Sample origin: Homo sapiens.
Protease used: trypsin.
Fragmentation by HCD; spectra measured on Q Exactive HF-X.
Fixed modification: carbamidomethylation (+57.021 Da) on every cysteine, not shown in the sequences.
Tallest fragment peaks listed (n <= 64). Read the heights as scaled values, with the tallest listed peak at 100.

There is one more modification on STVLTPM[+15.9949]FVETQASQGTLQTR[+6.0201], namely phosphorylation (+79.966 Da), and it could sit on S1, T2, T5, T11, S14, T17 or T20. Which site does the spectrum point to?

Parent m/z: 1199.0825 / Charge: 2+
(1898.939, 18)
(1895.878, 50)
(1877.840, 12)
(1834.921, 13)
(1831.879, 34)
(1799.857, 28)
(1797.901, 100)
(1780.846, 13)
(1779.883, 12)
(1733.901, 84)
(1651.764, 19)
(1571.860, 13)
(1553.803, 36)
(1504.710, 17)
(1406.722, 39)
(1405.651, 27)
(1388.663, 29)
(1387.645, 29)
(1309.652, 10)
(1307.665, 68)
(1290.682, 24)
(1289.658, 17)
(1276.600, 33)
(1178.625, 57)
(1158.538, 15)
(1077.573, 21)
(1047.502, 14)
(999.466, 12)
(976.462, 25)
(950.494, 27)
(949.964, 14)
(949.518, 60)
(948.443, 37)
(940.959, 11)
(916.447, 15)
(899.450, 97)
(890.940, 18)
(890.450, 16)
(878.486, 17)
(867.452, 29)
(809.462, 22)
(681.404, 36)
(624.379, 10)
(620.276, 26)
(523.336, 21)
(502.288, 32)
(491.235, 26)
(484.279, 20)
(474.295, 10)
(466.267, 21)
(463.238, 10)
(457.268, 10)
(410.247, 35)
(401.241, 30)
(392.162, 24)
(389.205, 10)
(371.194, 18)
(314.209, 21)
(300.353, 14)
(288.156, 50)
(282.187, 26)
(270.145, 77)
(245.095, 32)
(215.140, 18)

On the basis of y8 at 976.462 and y9 at 1047.502, the site that fits is S14, not T11. S14, not T17, is consistent with y5 at 624.379, y6 at 681.404 and y7 at 809.462. Putting the modification on S14 matches y2 at 282.187, y3 at 410.247 and y6 at 681.404; putting it on T20 does not. The modification is on S14: STVLTPM[+15.9949]FVETQAS[+79.9663]QGTLQTR[+6.0201].

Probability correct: 99%
Peaks accounted for:
1797.901 y16-H3PO4
899.450 y16-H3PO4++
270.145 b3-H2O
1307.665 y12-H3PO4
949.518 y9-H3PO4
1178.625 y11-H3PO4
1895.878 y16
288.156 b3
1406.722 y13-H3PO4
948.443 y16++
681.404 y6
1553.803 y14-H3PO4
410.247 y3
1831.879 y16-CH4SO
1276.600 y11
245.095 int PM[+15.9949]
502.288 b5
401.241 b4
1387.645 y12-H2O
1405.651 y12
620.276 int PM[+15.9949]FVE
282.187 y2
491.235 int PM[+15.9949]FV
976.462 y8
809.462 y7
314.209 int TVL
1077.573 y10-H3PO4
523.336 y4
484.279 b5-H2O
1651.764 y14
215.140 int LT
1898.939 y17-H3PO4
878.486 y8-H3PO4
1504.710 y13
1158.538 y10-NH3
916.447 y16-CH4SO++
1047.502 y9
949.964 y17-H3PO4++
1877.840 y16-H2O
474.295 a5
624.379 y5